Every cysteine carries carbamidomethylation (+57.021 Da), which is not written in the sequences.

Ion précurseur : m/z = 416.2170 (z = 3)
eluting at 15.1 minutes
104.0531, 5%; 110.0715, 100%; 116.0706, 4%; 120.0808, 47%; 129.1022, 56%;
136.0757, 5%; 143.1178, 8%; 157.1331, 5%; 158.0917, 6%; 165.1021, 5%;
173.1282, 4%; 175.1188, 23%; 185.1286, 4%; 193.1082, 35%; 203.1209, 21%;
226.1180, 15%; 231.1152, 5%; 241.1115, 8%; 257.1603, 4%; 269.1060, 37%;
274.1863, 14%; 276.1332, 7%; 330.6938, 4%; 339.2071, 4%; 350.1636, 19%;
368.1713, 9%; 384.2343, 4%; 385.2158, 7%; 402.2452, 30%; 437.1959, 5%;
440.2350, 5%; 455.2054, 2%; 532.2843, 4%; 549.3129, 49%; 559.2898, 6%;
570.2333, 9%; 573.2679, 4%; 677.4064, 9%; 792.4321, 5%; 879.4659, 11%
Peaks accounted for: Imm-M 104.0531 | Imm-H 110.0715 | Imm-F 120.0808 | y1-NH3+ 158.0917 | y1+ 175.1188 | internal MV-CO 203.1209 | internal MV 231.1152 | a2+ 241.1115 | y2-NH3+ 257.1603 | b2+ 269.1060 | y2+ 274.1863 | internal FQ 276.1332 | y5-NH3++ 330.6938 | y5++ 339.2071 | b3-H2O+ 350.1636 | b3+ 368.1713 | y3-H2O+ 384.2343 | y3-NH3+ 385.2158 | y3+ 402.2452 | b4-H2O+ 437.1959 | y7++ 440.2350 | b4+ 455.2054 | y4-NH3+ 532.2843 | y4+ 549.3129 | b5+ 570.2333 | y5+ 677.4064 | y6+ 792.4321 | y7+ 879.4659
Peptide: HMVSDKFQVR, 99%
Chemical formula: C54H87N17O15S
Error: +0.3 ppm
Explained intensity: 75%
Bond coverage: 8 of 9
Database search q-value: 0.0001
Protein match: DNA-directed RNA polymerase I subunit RPA2 (POLR1B, Q9H9Y6)
Protein's organism: Homo sapiens
Precursor neutral mass: 1245.629 Da

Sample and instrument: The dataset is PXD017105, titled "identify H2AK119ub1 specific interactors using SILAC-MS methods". Biological source: Homo sapiens. Conditions of this sample: strain: HEK293T; material: nuclear extract pull-down; extract: mononucleosome pull-down, in-gel digest; bait: H2AK119ub1 mononucleosome and unmodified H2A mononucleosome mixed. Digestion protease: trypsin. Peptides were fragmented with HCD and the spectra were recorded on Q Exactive.